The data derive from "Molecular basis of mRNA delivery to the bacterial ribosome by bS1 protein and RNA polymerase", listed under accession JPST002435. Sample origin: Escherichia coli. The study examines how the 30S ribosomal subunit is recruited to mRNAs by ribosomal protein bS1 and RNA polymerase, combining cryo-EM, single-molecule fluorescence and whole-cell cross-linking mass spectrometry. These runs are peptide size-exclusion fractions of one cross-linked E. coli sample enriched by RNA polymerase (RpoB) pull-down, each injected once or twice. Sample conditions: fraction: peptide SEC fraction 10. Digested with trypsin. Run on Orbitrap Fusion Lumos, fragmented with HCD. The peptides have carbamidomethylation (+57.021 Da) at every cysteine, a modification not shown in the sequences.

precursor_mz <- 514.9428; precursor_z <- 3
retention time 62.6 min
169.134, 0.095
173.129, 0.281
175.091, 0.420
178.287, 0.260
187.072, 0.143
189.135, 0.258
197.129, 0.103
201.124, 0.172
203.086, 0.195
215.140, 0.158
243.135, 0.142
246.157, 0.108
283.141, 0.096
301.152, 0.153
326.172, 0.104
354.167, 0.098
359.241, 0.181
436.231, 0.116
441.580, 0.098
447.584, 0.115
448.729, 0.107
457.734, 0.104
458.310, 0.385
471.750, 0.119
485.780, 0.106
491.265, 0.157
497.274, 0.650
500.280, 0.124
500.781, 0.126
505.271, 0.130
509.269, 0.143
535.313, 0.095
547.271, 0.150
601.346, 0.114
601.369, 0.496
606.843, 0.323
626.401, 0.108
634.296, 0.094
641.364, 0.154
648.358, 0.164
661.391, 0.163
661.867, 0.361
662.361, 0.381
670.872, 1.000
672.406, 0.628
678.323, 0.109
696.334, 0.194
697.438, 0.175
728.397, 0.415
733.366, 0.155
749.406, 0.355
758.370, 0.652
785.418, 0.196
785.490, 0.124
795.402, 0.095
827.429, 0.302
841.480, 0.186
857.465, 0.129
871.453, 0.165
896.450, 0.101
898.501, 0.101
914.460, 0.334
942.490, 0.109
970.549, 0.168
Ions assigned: 601.346 is y5, 857.465 is y7 +QQ, 970.549 is y8 +L, 485.780 is y8^2, 535.313 is y9^2 +V, 606.843 is y10^2 +E[Methyl], 670.872 is y11^2 +Q, 447.584 is y11^3, 491.265 is y12^3 +M, 203.086 is b2 +AM, 661.867 is y11-18^2, 662.361 is y11-17^2, 175.091 is a2, 509.269 is prec-17^3
Putative IDs:
  AMQE[Methyl]VLQQFAHVK (confidence 90%)
Theoretical neutral mass: 1541.8024 Da
Precursor error: +2.7 ppm
Cleavages seen: 7 of 12
Organism: Escherichia coli
Order not fixed by the main ion series: F9-K13